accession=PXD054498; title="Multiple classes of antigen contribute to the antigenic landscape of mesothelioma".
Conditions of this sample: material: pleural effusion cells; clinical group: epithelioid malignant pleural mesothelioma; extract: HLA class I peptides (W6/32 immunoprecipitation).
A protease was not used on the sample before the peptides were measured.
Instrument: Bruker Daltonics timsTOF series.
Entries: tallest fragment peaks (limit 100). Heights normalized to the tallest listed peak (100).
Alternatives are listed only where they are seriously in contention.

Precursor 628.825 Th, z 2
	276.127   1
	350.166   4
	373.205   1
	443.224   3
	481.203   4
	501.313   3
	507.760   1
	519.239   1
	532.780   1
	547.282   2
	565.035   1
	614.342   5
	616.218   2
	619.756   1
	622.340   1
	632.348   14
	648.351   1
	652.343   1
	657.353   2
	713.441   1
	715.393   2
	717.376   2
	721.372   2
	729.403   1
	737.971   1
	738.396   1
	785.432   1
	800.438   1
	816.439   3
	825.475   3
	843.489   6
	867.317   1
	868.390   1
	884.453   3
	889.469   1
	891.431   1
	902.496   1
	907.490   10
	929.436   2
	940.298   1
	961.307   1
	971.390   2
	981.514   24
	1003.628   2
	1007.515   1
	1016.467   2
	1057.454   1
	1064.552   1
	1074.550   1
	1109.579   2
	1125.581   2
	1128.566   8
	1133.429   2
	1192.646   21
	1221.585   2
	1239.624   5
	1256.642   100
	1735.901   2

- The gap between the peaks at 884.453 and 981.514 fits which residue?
  The spacing comes out at 97.061. That corresponds to proline (P), residue mass 97.053.

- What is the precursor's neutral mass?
  1255.635 Da, where the mass equals 2 times (m/z − 1.00728).

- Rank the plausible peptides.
  KM(ox)PKFKMPSF
Probability: 99%

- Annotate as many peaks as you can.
  276.127 b(2)+
350.166 y(3)+
373.205 b(3)+
481.203 y(4)+
501.313 int(PKFK)
632.348 int(PKFKM)
648.351 b(5)+
729.403 int(PKFKMP)
843.489 b(7)-CH4SO+
884.453 y(7)+
889.469 b(7)-H2O+
907.490 b(7)+
981.514 y(8)+
1064.552 y(9)-CH4SO+
1074.550 b(9)-NH3+
1128.566 y(9)+
1256.642 parent+

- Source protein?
  Protein AHNAK2 (AHNAK2, Q8IVF2), residues 834 to 843.

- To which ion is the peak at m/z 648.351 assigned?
  m/z: 648.351 | Ion: b(5)+ | Description: the first 5 residues (KMPKF), charge 1+

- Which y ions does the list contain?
  y3, y4, y7, y8 and y9.